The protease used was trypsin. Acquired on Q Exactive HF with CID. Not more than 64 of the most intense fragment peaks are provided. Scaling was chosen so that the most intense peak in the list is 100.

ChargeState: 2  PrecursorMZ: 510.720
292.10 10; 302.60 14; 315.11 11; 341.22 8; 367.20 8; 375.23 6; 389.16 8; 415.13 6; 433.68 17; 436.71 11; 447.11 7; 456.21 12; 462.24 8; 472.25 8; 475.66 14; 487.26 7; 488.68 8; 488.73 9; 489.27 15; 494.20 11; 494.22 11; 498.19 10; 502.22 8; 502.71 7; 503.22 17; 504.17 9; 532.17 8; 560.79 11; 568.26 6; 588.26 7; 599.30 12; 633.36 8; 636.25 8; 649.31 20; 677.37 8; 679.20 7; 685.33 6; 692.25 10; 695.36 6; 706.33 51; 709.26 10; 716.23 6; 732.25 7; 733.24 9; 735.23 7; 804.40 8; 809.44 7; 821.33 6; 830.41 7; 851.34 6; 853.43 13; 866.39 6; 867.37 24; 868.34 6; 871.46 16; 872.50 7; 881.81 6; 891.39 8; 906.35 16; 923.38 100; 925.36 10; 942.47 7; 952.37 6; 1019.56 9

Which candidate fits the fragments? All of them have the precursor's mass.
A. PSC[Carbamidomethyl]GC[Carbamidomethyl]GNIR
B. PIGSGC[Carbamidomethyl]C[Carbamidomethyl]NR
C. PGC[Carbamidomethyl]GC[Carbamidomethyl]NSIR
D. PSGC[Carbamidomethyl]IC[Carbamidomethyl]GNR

Answer C: PGC[Carbamidomethyl]GC[Carbamidomethyl]NSIR.

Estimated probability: 99%
Marked peaks: y3 +SIR at 375.23, y4 +N at 489.27, y5 +C[Carbamidomethyl] at 649.31, y6 +G at 706.33, y7++ +C[Carbamidomethyl] at 433.68, y8 +G at 923.38, b3 +PGC[Carbamidomethyl] at 315.11, b5 +GC[Carbamidomethyl] at 532.17, b7 +NS at 733.24, y4-NH3 at 472.25, y8-NH3 at 906.35, a5 at 504.17